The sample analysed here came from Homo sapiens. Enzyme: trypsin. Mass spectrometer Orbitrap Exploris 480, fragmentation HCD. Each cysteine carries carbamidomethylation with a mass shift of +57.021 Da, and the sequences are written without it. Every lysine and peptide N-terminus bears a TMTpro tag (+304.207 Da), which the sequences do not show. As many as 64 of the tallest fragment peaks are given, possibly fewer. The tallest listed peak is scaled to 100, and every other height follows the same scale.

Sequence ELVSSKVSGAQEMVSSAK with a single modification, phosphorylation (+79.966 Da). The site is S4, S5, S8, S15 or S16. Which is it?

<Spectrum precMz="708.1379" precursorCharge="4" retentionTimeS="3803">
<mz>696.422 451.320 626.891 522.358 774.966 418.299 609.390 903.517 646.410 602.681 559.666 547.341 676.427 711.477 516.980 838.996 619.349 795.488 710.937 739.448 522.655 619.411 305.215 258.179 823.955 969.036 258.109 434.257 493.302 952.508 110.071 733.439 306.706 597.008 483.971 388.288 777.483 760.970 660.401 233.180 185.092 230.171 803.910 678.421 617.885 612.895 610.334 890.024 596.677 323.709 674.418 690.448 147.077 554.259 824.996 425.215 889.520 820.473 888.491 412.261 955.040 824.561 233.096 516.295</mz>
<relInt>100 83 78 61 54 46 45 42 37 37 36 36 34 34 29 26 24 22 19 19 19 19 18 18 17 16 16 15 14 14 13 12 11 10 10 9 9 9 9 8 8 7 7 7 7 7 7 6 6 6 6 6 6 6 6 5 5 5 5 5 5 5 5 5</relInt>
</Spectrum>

ion(s): b6++ at 626.891, b7++ at 676.427 and b5 at 820.473 | fits: S8 | does not fit: S5. Putting the modification on S8 matches b6++ at 626.891, b7++ at 676.427 and b4 at 733.439; putting it on S4 does not. Looking at y4 at 696.422, y5 at 795.488 and b10++ at 823.955, the match is with S8, not with S15. The position is S8, as in ELVSSKVS[Phospho]GAQEMVSSAK.

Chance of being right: 98%
Fragment matches:
* 258.109 = int. QE
* 305.215 = tag ion
* 434.257 = b1
* 451.320 = y1
* 522.358 = y2
* 547.341 = b2
* 609.390 = y3
* 617.885 = b6-H2O++
* 619.411 = int. SKV
* 626.891 = b6++
* 646.410 = b3
* 676.427 = b7++
* 696.422 = y4
* 710.937 = b8-H3PO4++
* 733.439 = b4
* 739.448 = b9-H3PO4++
* 774.966 = b10-H3PO4++
* 777.483 = y5-H2O
* 795.488 = y5
* 820.473 = b5
* 823.955 = b10++
* 838.996 = b11-H3PO4++
* 903.517 = b12-H3PO4++
* 952.508 = b12++
* 969.036 = b13-H3PO4++